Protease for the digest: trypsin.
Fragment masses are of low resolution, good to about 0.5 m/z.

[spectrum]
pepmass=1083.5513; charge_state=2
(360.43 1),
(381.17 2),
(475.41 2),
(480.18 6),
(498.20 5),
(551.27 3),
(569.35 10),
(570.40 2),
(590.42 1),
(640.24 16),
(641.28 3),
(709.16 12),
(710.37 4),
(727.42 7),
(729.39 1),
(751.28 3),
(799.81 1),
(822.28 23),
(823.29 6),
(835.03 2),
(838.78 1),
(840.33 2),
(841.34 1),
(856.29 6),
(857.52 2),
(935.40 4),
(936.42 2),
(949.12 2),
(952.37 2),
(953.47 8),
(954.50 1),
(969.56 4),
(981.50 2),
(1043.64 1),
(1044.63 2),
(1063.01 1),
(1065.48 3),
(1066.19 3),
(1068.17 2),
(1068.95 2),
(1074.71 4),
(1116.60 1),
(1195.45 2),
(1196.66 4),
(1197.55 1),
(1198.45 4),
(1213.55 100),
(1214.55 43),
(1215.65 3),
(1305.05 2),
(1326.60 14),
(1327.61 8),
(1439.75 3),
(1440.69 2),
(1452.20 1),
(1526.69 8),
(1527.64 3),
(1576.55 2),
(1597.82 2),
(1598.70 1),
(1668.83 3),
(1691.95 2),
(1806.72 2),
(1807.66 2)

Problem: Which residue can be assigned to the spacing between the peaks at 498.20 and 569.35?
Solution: The spacing comes out at 71.15. That corresponds to alanine (A), residue mass 71.04.

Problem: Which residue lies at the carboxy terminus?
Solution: R = arginine.

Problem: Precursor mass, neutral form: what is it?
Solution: That works out to 2165.088 Da: (m/z − 1.00728) × 2.

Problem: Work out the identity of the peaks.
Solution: y(7) (856.29), y(8) +L (969.56), y(10) +PF (1213.55), y(11) +I (1326.60), y(13) +SL (1526.69), y(14) +A (1597.82), y(15) +A (1668.83), y(15) 2+ (835.03), b(5) (498.20), b(6) +A (569.35), b(7) +A (640.24), b(10) +SLI (953.47), y(8)-NH3 (952.37), y(10)-H2O (1195.45), b(4)-H2O (381.17), b(5)-H2O (480.18), b(6)-H2O (551.27), b(9)-H2O (822.28), b(10)-H2O (935.40), y(6)-H2O or b(8)-H2O (709.16), prec-H2O 2+ (1074.71), b(6) iso1 (570.40), b(7) iso1 (641.28), b(10) iso1 (954.50), y(10) iso1 (1214.55), y(11) iso1 (1327.61), y(13) iso1 (1527.64), y(14) iso1 (1598.70)

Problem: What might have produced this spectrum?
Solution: (-17.03)-QISSVAASLIPFLEHDDANR, probability 99%